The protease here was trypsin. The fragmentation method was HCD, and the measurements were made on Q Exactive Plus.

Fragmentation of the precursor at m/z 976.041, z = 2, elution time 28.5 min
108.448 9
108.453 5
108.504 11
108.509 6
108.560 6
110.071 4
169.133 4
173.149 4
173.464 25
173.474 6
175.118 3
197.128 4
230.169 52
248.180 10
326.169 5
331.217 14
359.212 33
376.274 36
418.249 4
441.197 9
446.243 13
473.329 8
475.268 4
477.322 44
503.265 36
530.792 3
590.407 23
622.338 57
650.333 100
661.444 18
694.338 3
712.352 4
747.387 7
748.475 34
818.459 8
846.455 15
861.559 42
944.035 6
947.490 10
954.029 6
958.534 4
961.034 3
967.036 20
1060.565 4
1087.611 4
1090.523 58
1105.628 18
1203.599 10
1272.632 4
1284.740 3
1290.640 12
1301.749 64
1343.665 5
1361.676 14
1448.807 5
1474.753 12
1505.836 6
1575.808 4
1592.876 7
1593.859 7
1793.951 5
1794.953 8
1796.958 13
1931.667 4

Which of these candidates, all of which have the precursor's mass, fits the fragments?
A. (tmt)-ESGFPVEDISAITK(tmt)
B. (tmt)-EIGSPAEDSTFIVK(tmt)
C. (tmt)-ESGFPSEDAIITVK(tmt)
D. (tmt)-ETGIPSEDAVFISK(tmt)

Answer: A
b and y ions matched: 23 for A, 4 for B, 11 for C and 4 for D.

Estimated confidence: very high
Peaks accounted for: internal PV-CO at 169.133 | internal PV at 197.128 | cleaved tag at 230.169 | internal PVE at 326.169 | a1+ at 331.217 | b1+ at 359.212 | y1+ at 376.274 | a2+ at 418.249 | internal PVED at 441.197 | b2+ at 446.243 | a3+ at 475.268 | y2+ at 477.322 | b3+ at 503.265 | y3+ at 590.407 | a4+ at 622.338 | b4+ at 650.333 | y4+ at 661.444 | b5+ at 747.387 | y5+ at 748.475 | a6+ at 818.459 | b6+ at 846.455 | y6+ at 861.559 | p-H2O++ at 967.036 | y8-H2O+ at 1087.611 | b8+ at 1090.523 | y8+ at 1105.628 | b9+ at 1203.599 | b10-H2O+ at 1272.632 | b10+ at 1290.640 | y10+ at 1301.749 | b11-H2O+ at 1343.665 | b11+ at 1361.676 | y11+ at 1448.807 | b12+ at 1474.753 | y12+ at 1505.836 | b13+ at 1575.808 | y13+ at 1592.876